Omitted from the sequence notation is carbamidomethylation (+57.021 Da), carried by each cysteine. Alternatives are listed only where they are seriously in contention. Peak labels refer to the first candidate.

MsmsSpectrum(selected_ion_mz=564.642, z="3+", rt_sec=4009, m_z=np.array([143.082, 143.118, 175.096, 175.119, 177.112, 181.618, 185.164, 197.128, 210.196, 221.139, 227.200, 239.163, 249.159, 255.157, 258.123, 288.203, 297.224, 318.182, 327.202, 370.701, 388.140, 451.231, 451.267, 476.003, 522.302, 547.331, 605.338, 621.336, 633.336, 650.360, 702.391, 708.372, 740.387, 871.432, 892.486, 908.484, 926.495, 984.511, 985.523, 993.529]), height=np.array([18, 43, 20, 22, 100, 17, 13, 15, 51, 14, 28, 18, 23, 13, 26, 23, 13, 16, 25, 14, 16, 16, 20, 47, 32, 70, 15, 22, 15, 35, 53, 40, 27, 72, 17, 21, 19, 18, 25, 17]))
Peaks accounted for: 175.119 = y1; 258.123 = b2; 288.203 = y2; 451.267 = y3; 522.302 = y4; 633.336 = y5-NH3; 650.360 = y5; 892.486 = y7; 993.529 = y8
Peptide call: AWVQTLTELQAYIR
Reliability: 0.99
Modified residues: none; Chemical formula: C78H122N20O22; Explained intensity: 19%; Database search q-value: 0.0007; Protein: Adenylyl cyclase-associated protein (capt, Q9VPX6); Position in protein: 503-516

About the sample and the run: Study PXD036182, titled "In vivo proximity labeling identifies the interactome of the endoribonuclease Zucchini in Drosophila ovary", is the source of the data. Sample: Drosophila melanogaster. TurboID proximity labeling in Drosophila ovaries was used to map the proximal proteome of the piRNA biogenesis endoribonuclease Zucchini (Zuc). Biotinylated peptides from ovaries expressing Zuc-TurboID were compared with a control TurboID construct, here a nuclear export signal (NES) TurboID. Recorded for this sample: material: ovary; extract: streptavidin-enriched biotinylated peptides. The protease here was trypsin. The measurements used Orbitrap Eclipse as the mass spectrometer and HCD for fragmentation.